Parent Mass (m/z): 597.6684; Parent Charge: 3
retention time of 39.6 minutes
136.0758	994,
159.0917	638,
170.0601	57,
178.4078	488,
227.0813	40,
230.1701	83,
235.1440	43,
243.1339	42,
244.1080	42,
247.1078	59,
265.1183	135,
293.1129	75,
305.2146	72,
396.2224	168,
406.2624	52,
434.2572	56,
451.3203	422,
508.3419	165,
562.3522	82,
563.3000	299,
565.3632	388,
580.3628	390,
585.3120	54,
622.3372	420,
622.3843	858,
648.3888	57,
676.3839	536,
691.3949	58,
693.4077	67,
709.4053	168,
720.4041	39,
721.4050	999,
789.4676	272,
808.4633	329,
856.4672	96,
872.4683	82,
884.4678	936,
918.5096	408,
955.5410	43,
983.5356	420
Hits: {"[TMTpro]-TSEVYVWGGGK[TMTpro]": "99%"}
PTMs: a TMTpro tag on the N-terminus and a TMTpro tag on K11
Molecular formula: C70[13C]14H129N15[15N]4O23
Monoisotopic mass: 1789.9860 Da
Error: -1.5 ppm
Intensity explained: 66%
Bonds covered: 9 of 10
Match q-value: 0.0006
From protein: Serine/threonine-protein kinase Nek9 (NEK9, Q8TD19)
Position in protein: 346-356
Order not shown by the fragments: S2-E3
Assigned peaks:
136.0758	994 (imm. Y),
159.0917	638 (imm. W),
170.0601	57 (unknown),
178.4078	488 (unknown),
227.0813	40 (unknown),
230.1701	83 (unknown),
235.1440	43 (unknown),
243.1339	42 (unknown),
244.1080	42 (int(WG)),
247.1078	59 (unknown),
265.1183	135 (unknown),
293.1129	75 (unknown),
305.2146	72 (tag ion),
396.2224	168 (y_5-17^2+),
406.2624	52 (b_1),
434.2572	56 (unknown),
451.3203	422 (y_1),
508.3419	165 (y_2),
562.3522	82 (unknown),
563.3000	299 (unknown),
565.3632	388 (y_3),
580.3628	390 (unknown),
585.3120	54 (unknown),
622.3372	420 (b_3),
622.3843	858 (y_4),
648.3888	57 (unknown),
676.3839	536 (unknown),
691.3949	58 (unknown),
693.4077	67 (a_4),
709.4053	168 (unknown),
720.4041	39 (unknown),
721.4050	999 (b_4),
789.4676	272 (unknown),
808.4633	329 (y_5),
856.4672	96 (unknown),
872.4683	82 (unknown),
884.4678	936 (b_5),
918.5096	408 (unknown),
955.5410	43 (a_6),
983.5356	420 (b_6)

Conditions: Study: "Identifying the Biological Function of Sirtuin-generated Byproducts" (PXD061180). Sample origin: Homo sapiens. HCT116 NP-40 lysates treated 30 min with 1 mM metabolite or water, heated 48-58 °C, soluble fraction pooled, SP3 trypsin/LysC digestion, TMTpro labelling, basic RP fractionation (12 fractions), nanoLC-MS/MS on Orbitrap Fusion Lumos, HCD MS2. Conditions of this sample: strain: HCT116; material: cell lysate; extract: soluble fraction after 48-58 °C heat gradient; multiplexed treatments: water control, O-acetyl-ADP-ribose, ADP-ribose, nicotinamide, NAD, AMP (1 mM each). Proteins were subjected to digestion with trypsin. The fragmentation method was HCD, and the measurements were made on Orbitrap Fusion Lumos.